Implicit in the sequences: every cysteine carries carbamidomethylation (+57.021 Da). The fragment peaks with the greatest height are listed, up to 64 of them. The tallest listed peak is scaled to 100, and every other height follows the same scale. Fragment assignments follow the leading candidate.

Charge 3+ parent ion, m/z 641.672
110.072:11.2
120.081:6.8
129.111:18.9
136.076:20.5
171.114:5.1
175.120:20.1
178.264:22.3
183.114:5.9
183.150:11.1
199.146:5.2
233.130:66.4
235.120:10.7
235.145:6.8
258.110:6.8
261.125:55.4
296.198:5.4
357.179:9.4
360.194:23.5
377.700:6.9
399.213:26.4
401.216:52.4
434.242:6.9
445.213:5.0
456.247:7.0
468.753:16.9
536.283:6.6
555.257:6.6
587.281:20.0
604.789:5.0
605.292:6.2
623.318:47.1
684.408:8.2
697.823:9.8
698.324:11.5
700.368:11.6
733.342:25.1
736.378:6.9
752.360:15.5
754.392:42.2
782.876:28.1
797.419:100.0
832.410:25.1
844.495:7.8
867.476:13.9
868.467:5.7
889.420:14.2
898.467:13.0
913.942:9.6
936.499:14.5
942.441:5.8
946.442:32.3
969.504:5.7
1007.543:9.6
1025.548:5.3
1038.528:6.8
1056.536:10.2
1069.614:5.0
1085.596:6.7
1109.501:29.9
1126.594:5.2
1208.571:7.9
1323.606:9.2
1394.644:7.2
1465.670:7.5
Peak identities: imm(H) = 110.072 | imm(Y) = 136.076 | y1 = 175.120 | PY-28 internal = 233.130 | b2 = 235.120 | PY internal = 261.125 | SATP internal = 357.179 | b7(2+) = 377.700 | y7(2+) = 399.213 | y3 = 401.216 | b8(2+) = 434.242 | b9-18(2+) = 468.753 | y5 = 587.281 | y6 = 700.368 | b7-18 = 736.378 | b7 = 754.392 | y7 = 797.419 | b8 = 867.476 | y8 = 898.467 | b9-18 = 936.499 | y9 = 969.504 | b10-18 = 1007.543 | b10 = 1025.548 | y10-18 = 1038.528 | y10 = 1056.536 | b11 = 1126.594
Putative peptide: HPYTAALLSATPIADPER
Certainty: 0.99
Not ruled out: none in contention
Mods: none | Molecular formula: C86H135N23O27 | Monoisotopic mass: 1921.9898 Da | Matched intensity: 55% | Bond coverage: 10 of 17 | Protein match: Dipeptide ABC transporter, ATP-binding protein (dppFch1, Q2KC82) | Protein positions: 244-261 | Protein's organism: Rhizobium etli | Neutral mass: 1921.994 Da

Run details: Source organism: Rhizobium etli CFN 42. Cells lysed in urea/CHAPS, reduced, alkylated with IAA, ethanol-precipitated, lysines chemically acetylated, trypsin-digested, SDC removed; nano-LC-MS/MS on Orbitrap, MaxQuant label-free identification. Recorded for this sample: strain: CFN42; material: bacteroids from root nodules; setting: symbiosis with Phaseolus vulgaris; time: 18 days post-inoculation. Digest: trypsin. Measured on LTQ (HCD).